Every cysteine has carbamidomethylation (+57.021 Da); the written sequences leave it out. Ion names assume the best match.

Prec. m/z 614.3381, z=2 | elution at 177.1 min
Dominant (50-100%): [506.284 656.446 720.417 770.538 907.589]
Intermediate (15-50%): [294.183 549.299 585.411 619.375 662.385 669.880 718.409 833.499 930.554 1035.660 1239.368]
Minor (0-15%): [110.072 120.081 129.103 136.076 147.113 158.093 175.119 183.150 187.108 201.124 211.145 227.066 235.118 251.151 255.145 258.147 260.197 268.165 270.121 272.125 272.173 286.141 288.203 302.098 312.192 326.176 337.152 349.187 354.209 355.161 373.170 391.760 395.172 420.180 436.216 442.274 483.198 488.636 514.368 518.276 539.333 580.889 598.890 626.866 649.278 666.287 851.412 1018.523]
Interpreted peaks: 720.417 [y6]; 506.284 [y4]; 833.499 [y7]; 930.554 [y8]; 619.375 [y5]; 294.183 [internal-PLT-18]; 175.119 [y1]; 395.172 [b3]; 312.192 [internal-PLT]; 272.173 [y2]; 518.276 [b9-18^2]; 110.072 [imm(H)]; 255.145 [y2-17]; 270.121 [a2]; 158.093 [y1-17]
Likeliest peptide: (pyro)-QWPLTLPHPR
Probability: 0.99
Molecular formula: C59H86N16O13 | Calculated monoisotopic mass: 1226.6560 Da | Precursor error: +4.6 ppm | Explained intensity: 40% | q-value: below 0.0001 | Protein: Dihydropteroate synthase (BN1205_074700, B6KBG5) | Residues: 270-279 | Species: Toxoplasma gondii | Order not shown by the fragments: Q1-W2, P7-H8

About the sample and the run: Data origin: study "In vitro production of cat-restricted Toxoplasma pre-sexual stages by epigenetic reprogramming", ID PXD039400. Species in the dataset: Homo sapiens and Toxoplasma gondii RH. Sample conditions: strain: RH AP2XII-1 mAID / AP2XI-2 mAID; material: infected human foreskin fibroblast cells; genotype: AP2XII-1 and AP2XI-2 conditional double knockdown (auxin-inducible degron); treatment: indole-3-acetic acid (AP2 depletion); time: 48 h; medium: DMEM with 10% fetal bovine serum. The peptides result from digestion with trypsin. Instrument = Q Exactive HF.